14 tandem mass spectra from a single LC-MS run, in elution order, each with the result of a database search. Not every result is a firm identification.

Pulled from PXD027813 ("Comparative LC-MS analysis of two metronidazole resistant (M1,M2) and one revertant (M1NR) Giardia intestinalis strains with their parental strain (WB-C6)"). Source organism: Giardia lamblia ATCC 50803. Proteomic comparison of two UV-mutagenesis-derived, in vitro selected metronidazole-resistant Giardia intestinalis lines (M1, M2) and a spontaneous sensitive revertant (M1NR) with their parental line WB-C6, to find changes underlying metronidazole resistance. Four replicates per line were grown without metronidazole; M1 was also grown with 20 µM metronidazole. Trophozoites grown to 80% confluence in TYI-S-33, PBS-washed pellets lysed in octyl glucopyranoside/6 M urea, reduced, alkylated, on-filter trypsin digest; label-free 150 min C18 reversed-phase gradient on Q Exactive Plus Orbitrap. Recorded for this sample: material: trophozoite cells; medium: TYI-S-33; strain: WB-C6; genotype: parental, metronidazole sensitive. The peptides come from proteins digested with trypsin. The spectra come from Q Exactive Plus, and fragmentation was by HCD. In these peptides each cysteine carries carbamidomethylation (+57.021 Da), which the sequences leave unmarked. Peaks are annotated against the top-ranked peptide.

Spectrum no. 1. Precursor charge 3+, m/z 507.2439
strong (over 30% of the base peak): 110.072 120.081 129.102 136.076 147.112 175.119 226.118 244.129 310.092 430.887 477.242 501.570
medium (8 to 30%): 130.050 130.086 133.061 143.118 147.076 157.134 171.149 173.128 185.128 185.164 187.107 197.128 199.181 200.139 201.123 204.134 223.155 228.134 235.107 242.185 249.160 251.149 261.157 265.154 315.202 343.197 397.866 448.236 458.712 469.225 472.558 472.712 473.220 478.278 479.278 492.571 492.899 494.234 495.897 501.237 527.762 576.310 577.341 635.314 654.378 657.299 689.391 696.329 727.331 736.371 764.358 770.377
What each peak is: {"y1 +R": 175.119, "y5": 477.242, "y6 +V": 576.310, "y7 +L": 689.391, "y10^2+ +D(+37.95)IV": 527.762, "y11^3+ +H": 397.866, "y12^3+ +V": 430.887, "b5^2+": 310.092, "b8^2+ +IVL": 472.712, "parent-H2O^3+": 501.237, "parent-NH3^3+": 501.570, "imm. H": 110.072}
Best hit: NDVHDIVLVGGSTR plus a calcium ion in place of two protons (+37.947 Da), site not determined
Probability correct: 0.40
Next best: something else, 0.60

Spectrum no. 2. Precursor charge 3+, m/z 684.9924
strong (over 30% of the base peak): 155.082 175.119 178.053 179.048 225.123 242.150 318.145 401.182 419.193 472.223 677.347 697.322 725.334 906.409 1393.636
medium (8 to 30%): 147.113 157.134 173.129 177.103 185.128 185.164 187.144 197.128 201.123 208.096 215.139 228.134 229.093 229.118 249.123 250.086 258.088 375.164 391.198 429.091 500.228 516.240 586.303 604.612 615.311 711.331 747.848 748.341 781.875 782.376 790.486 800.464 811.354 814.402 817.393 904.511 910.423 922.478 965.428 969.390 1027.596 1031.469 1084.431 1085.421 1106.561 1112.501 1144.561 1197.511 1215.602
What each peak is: {"y1 +C": 179.048, "y2 +A": 250.086, "y4 +HI": 500.228, "y9": 1084.431, "y10 +I": 1197.511, "y12 +PV": 1393.636, "y12^2+": 697.322, "y13^2+ +T": 747.848, "y16^2+ +PGY": 906.409, "y16^3+": 604.612, "b2 +IQ": 242.150, "b2-NH3": 225.123, "internal PGY": 318.145, "internal PGYT": 419.193, "internal PGYTPV": 615.311}
Best hit: IQPGYTPVIDCHTAHIAC
Probability correct: 0.99
Modifications: only the fixed ones
Residues the ladder does not order: I1-Q2, P3-Y5, P7-V8, D10-A14, H15-I16

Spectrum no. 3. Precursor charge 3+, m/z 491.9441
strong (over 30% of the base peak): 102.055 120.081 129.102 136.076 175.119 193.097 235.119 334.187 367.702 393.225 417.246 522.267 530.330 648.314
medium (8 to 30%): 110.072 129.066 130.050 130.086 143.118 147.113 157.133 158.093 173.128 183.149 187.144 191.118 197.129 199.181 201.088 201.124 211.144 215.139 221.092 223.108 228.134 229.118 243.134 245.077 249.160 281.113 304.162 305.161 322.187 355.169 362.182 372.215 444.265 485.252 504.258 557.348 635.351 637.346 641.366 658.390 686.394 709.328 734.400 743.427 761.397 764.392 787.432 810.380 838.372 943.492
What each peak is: {"y1 +R": 175.119, "y2 +E": 304.162, "y3 +L": 417.246, "y4 +I": 530.330, "y5 +Q": 658.390, "y6 +E": 787.432, "b4": 444.265, "b5 +L": 557.348, "b6 +E": 686.394, "b8 +EQ": 943.492, "y1-NH3": 158.093, "y5-NH3": 641.366, "imm. E": 102.055}
Best hit: KIAMLEEQILER as its M+1 isotope
Probability correct: 0.99
Modifications: none
Protein's organism: Giardia intestinalis
Residues the ladder does not order: K1-M4

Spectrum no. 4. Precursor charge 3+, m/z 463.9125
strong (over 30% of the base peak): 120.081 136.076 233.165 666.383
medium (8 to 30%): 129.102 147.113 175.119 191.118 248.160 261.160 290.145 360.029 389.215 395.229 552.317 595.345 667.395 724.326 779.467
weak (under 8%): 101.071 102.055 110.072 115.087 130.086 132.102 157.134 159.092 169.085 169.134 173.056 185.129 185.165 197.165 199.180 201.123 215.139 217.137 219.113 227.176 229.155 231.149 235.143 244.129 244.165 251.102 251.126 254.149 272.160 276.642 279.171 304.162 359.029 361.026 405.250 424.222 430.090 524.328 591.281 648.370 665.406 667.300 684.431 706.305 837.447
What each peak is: {"y1 +R": 175.119, "y2 +D": 290.145, "y3 +V": 389.215, "y4^2+ +Y": 276.642, "y5 +D": 667.300, "y6 +G": 724.326, "b3 +KYL": 405.250, "b4 +F": 552.317, "b5 +L": 665.406, "b7 +GD": 837.447, "b5-NH3": 648.370, "internal GD": 173.056, "internal LF-CO": 233.165, "internal LF": 261.160, "internal YLF": 424.222, "imm. F": 120.081, "imm. Y": 136.076}
Best hit: KYLFLGDYVDR as its M+1 isotope
Probability correct: 0.99
Modifications: none
Protein's organism: Giardia intestinalis
Residues the ladder does not order: K1-L3

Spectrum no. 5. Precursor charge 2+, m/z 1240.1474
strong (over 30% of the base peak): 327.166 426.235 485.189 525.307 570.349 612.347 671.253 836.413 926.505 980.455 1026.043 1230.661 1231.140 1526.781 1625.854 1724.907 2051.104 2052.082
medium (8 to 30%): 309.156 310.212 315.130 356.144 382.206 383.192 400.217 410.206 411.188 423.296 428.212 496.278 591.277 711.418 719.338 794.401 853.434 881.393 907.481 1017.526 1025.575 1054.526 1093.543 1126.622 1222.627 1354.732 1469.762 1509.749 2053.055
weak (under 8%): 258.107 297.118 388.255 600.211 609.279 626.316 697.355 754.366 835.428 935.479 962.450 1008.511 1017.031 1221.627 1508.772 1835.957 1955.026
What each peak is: {"y3 +IQK": 388.255, "y4 +H": 525.307, "y5 +S": 612.347, "y6 +V": 711.418, "y8 +SQ": 926.505, "y9 +V": 1025.575, "y10 +T": 1126.622, "y12 +DL": 1354.732, "y13 +D": 1469.762, "y14 +G": 1526.781, "y15 +V": 1625.854, "y16 +V": 1724.907, "y19^2+ +PTQ": 1026.043, "b2 +QE": 258.107, "b3 +G": 315.130, "b4 +L": 428.212, "b6 +PT": 626.316, "b7 +Q": 754.366, "b8 +V": 853.434, "y14-H2O": 1508.772, "y14-NH3": 1509.749, "y17-NH3": 1835.957, "y19-H2O^2+": 1017.031, "y19-NH3^2+": 1017.526, "b3-H2O": 297.118, "b4-H2O": 410.206, "b4-NH3": 411.188, "b6-NH3": 609.279, "b8-H2O": 835.428, "b8-NH3": 836.413, "b9-NH3": 935.479, "b21-H2O^2+": 1093.543, "a4": 400.217, "parent-NH3^2+": 1231.140, "internal PTQ-H2O": 309.156, "internal PTQ": 327.166, "internal PTQV": 426.235}
Best hit: QEGLPTQVVGDDLTVSQVSHIQK as its M+1 isotope
Probability correct: 0.99
Modifications: none
Protein's organism: Giardia intestinalis
Residues the ladder does not order: Q1-E2, P5-T6, D12-L13, S16-Q17, I21-K23

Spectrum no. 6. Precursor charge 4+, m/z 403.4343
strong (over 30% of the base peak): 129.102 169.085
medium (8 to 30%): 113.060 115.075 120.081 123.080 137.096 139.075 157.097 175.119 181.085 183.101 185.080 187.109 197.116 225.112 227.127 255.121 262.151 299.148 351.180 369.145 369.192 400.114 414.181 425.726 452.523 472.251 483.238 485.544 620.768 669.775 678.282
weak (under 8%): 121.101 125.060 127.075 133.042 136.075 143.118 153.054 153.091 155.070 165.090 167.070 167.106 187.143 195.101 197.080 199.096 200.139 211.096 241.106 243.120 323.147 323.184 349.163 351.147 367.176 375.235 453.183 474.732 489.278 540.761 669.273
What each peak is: nothing assigned
Best hit: unassigned

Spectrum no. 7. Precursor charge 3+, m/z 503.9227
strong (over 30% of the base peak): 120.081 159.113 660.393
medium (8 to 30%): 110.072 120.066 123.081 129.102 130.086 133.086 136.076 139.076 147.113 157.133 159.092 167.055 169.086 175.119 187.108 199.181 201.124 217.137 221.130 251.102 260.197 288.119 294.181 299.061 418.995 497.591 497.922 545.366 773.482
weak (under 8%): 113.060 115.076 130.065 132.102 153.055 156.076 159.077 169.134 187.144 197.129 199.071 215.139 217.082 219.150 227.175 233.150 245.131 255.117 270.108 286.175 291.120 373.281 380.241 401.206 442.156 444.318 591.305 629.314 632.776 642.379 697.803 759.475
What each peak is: {"y1 +K": 147.113, "y2 +L": 260.197, "y3 +L": 373.281, "y3^2+": 187.144, "y4 +A": 444.318, "y5 +T": 545.366, "y6 +D": 660.393, "y7 +L": 773.482, "y1-H2O": 129.102, "y1-NH3": 130.086, "y6-H2O": 642.379, "b4-H2O": 442.156, "internal DTA-H2O": 270.108, "internal TAL": 286.175, "internal DTA": 288.119, "internal LDTA": 401.206, "imm. F": 120.081}
Best hit: ENSEEFLDTALLK as its M+1 isotope
Probability correct: 0.98
Modifications: none
Protein's organism: Giardia intestinalis
Residues the ladder does not order: E1-F6

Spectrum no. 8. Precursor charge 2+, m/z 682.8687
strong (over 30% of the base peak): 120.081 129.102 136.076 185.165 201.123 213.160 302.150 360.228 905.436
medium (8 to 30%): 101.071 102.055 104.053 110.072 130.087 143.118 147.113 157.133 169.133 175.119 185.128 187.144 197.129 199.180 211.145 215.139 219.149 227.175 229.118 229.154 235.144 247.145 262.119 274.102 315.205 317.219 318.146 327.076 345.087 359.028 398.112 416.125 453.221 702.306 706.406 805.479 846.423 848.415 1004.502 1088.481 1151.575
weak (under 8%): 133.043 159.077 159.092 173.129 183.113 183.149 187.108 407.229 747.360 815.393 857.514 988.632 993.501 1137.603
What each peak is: {"y1 +R": 175.119, "y7": 747.360, "y8 +V": 846.423, "y9 +F": 993.501, "a2": 129.102, "imm. E": 102.055, "imm. F": 120.081}
Best hit: GVLTFVDLAGSER as its M+1 isotope
Probability correct: 0.40
Next best: LVFVPVEEEFR as its M+1 isotope, 0.20; something else, 0.40

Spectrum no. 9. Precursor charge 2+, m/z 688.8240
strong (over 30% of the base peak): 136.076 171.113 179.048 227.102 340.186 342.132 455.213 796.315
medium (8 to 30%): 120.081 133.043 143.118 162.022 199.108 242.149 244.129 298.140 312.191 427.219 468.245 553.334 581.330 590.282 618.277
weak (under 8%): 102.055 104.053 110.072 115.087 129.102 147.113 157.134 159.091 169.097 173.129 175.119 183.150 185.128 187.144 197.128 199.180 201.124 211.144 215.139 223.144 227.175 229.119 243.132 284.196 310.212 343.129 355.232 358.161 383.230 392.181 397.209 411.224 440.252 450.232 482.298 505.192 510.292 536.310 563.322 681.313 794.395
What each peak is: {"y1 +C": 179.048, "y6": 796.315, "b2 +GL": 171.113, "b3 +A": 242.149, "b5 +PE": 468.245, "b6 +I": 581.330, "b5-H2O": 450.232, "b6-H2O": 563.322, "a2": 143.118, "a5": 440.252, "a6": 553.334, "internal APE": 298.140, "internal PEI": 340.186, "internal PED": 342.132, "internal EDL": 358.161, "internal DLY": 392.181, "internal LAPE": 411.224, "internal IPED": 455.213, "internal PEDLY": 618.277, "internal PEIPED": 681.313, "imm. E": 102.055, "imm. C(cam)": 133.043, "imm. Y": 136.076}
Best hit: GLAPEIPEDLYC
Probability correct: 0.70
Next best: something else, 0.30

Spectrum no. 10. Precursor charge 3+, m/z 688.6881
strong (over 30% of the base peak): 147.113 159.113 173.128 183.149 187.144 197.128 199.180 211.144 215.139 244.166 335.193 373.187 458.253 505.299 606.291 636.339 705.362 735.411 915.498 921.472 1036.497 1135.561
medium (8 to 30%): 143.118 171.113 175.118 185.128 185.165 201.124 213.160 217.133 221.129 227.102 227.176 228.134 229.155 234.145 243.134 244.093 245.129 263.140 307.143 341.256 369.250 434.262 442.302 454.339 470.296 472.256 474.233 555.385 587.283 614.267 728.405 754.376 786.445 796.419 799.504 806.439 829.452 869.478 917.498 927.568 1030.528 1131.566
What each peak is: {"y1 +K": 147.113, "y2 +C": 307.143, "y5 +AEV": 606.291, "y8 +PIV": 915.498, "y8^2+": 458.253, "y9 +D": 1030.528, "y10 +T": 1131.566, "b2 +TL": 215.139, "b7": 705.362, "b2-H2O": 197.128, "a2": 187.144}
Best hit: TLASQGFNLTDPIVAEVCK as its M+1 isotope
Probability correct: 0.90
Modifications: only the fixed ones
Protein's organism: Giardia intestinalis
Residues the ladder does not order: T1-L2, A3-F7, N8-L9, P12-V14, A15-V17

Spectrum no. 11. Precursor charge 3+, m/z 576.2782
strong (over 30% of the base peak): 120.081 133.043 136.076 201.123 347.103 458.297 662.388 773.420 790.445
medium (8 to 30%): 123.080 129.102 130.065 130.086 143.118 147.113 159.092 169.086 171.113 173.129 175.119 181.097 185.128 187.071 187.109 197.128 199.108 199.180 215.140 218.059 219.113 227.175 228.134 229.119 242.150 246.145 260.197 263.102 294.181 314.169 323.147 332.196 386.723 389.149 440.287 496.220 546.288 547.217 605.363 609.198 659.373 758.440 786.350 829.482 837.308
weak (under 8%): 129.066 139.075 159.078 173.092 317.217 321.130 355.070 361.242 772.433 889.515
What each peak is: {"y1 +K": 147.113, "y2 +I": 260.197, "y3 +T": 361.242, "y4 +P": 458.297, "y5 +F": 605.363, "y6 +G": 662.388, "y7 +Q": 790.445, "y8 +V": 889.515, "b2 +DL": 229.119, "b3 +C": 389.149, "b7": 837.308, "y1-H2O": 129.102, "y1-NH3": 130.086, "y4-H2O": 440.287, "y5-H2O^2+": 294.181, "y7-H2O": 772.433, "y7-NH3": 773.420, "y7-H2O^2+": 386.723, "a2": 201.123, "internal GE-CO": 159.078, "internal PT-CO": 171.113, "internal PT-H2O": 181.097, "internal GE": 187.071, "internal TI-H2O": 197.128, "internal PT": 199.108, "internal TI": 215.140, "internal CG": 218.059, "internal VQ": 228.134, "internal FD": 263.102, "internal CGE": 347.103, "imm. F": 120.081, "imm. C(cam)": 133.043}
Best hit: DLCGEFDVQGFPTIK as its M+1 isotope
Probability correct: 0.99
Modifications: only the fixed ones
Protein's organism: Giardia intestinalis
Residues the ladder does not order: D1-L2, G4-D7

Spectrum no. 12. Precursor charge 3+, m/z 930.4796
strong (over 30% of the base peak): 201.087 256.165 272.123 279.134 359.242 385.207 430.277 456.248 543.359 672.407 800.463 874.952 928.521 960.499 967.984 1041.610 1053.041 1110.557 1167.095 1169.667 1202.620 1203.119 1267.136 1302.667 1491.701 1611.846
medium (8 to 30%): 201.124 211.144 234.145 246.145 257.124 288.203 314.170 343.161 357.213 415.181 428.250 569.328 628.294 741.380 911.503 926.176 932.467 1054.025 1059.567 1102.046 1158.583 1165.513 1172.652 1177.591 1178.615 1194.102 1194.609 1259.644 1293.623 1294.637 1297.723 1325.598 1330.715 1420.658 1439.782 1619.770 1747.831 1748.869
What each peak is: {"y2 +LR": 288.203, "y3 +A": 359.242, "y4 +A": 430.277, "y5 +L": 543.359, "y6 +E": 672.407, "y7 +Q": 800.463, "y8 +Q": 928.521, "y9 +L": 1041.610, "y10 +Q": 1169.667, "y11 +Q": 1297.723, "y13 +AA": 1439.782, "y15 +GD": 1611.846, "y16^2+ +H": 874.952, "y17^2+ +D": 932.467, "y18^2+ +A": 967.984, "y20^2+ +GI": 1053.041, "y21^2+ +D": 1110.557, "y22^2+ +I": 1167.095, "y23^2+ +A": 1202.620, "y24^2+ +E": 1267.136, "y25^2+ +A": 1302.667, "b3 +ALA": 256.165, "b4 +E": 385.207, "b5 +A": 456.248, "b6 +I": 569.328, "b8 +DG": 741.380, "b12": 1177.591, "b15 +GDA": 1420.658, "b16 +A": 1491.701, "b17 +Q": 1619.770, "b18 +Q": 1747.831, "y8-NH3": 911.503, "y21-NH3^2+": 1102.046, "y22-NH3^2+": 1158.583, "y23-NH3^2+": 1194.102, "a4": 357.213, "a5": 428.250, "internal AE": 201.087, "internal QQ": 257.124, "internal AEA": 272.123, "internal LAE": 314.170, "y23-NH3^2+ M+1": 1194.609, "y23^2+ M+1": 1203.119}
Best hit: ALAEAIDGIADHGDAAQQLQQELAALR as its M+1 isotope
Probability correct: 0.99
Modifications: none
Protein's organism: Giardia intestinalis
Residues the ladder does not order: A1-L2, G13-D14, L26-R27

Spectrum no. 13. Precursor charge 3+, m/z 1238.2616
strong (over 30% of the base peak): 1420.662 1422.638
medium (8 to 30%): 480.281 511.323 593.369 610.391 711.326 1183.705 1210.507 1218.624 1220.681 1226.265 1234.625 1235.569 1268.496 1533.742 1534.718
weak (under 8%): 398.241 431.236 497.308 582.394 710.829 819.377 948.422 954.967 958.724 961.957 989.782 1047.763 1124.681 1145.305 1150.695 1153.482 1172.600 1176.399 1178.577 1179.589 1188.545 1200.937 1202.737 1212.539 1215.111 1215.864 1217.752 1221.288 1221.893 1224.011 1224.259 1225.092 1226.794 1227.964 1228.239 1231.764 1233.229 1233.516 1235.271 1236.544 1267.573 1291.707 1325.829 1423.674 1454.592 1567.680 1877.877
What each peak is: {"y3 +QQR": 431.236, "y6 +CVE": 819.377, "y7 +E": 948.422, "y9 +FD": 1210.507, "y11 +PI": 1420.662, "y11^2+": 710.829, "y12 +I": 1533.742, "b4": 398.241, "b5 +L": 511.323, "b6 +V": 610.391, "b16": 1877.877, "b6-NH3": 593.369, "a6": 582.394, "y11^2+ M+1": 711.326}
Best hit: IGNLLVPNDNYCLFEDWIIPIFDECVEQQR as its M+3 isotope
Probability correct: 0.85
Next best: something else, 0.15
Modifications: only the fixed ones
Protein's organism: Giardia intestinalis
Residues the ladder does not order: I1-L4, P7-D16, W17-I18, P20-I21, F22-D23, C25-E27, Q28-R30

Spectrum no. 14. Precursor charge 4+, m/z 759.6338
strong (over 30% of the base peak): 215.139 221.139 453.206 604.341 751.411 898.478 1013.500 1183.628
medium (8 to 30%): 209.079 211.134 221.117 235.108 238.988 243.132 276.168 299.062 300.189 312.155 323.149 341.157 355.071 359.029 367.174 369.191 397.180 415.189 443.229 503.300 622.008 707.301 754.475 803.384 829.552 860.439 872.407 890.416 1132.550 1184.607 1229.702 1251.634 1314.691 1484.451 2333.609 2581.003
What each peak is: {"y2 +TR": 276.168, "y4 +NI": 503.300, "y5 +T": 604.341, "y6 +F": 751.411, "y7 +F": 898.478, "y8 +D": 1013.500, "y10 +GI": 1183.628, "b2 +TL": 215.139, "b8": 803.384, "b9 +S": 890.416, "b11 +IE": 1132.550, "b9-H2O": 872.407, "internal IE": 243.132}
Best hit: TLSSSQQASIEIESLFEGIDFFTNITR as its M+2 isotope
Probability correct: 0.90
Modifications: none
Protein's organism: Giardia intestinalis
Residues the ladder does not order: T1-L2, S3-A8, I10-E11, I12-E17, G18-I19, N24-I25, T26-R27